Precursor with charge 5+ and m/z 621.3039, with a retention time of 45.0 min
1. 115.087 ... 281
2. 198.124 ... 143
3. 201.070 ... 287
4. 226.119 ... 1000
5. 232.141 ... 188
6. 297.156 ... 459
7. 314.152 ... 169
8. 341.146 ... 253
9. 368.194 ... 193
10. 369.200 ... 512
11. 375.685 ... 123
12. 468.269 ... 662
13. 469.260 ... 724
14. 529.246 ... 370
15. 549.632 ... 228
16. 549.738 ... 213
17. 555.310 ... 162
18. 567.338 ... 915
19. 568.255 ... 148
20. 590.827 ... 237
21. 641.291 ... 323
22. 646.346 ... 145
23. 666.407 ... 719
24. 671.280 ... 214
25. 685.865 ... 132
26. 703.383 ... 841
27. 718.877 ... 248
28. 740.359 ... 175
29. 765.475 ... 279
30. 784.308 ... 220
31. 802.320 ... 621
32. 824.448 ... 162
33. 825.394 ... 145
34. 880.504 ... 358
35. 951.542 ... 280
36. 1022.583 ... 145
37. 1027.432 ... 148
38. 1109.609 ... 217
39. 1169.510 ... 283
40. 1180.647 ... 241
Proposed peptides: {"PADSGWMPQAAPC(cam)LSGAPQASAADVVVVHGR": "highly likely, 90%"}
Calculated mass: 3101.4811 Da
Explained intensity: 64%
Protein: 3-ketoacyl-CoA thiolase, peroxisomal (ACAA1, P09110)
Position in protein: 14-44
Organism: Homo sapiens
Measured neutral mass: 3101.483 Da
Order not fixed by the main ion series: P1-A17, P18-Q19, G30-R31
Peak identities:
- y2 +GR, 232.14
- y3 +H, 369.20
- y4 +V, 468.27
- y5 +V, 567.34
- y6 +V, 666.41
- y7 +V, 765.48
- y8 +D, 880.50
- y9 +A, 951.54
- y10 +A, 1022.58
- y11 +S, 1109.61
- y11 2+, 555.31
- y12 +A, 1180.65
- y12 2+, 590.83
- y14 2+ +PQ, 703.38
- y14 3+, 469.26
- y13-NH3 2+, 646.35
- int. PQ-CO, 198.12
- int. PQ, 226.12
- int. PQA, 297.16
- int. PQAA, 368.19

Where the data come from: The sample derives from Homo sapiens. The data were collected using HCD fragmentation.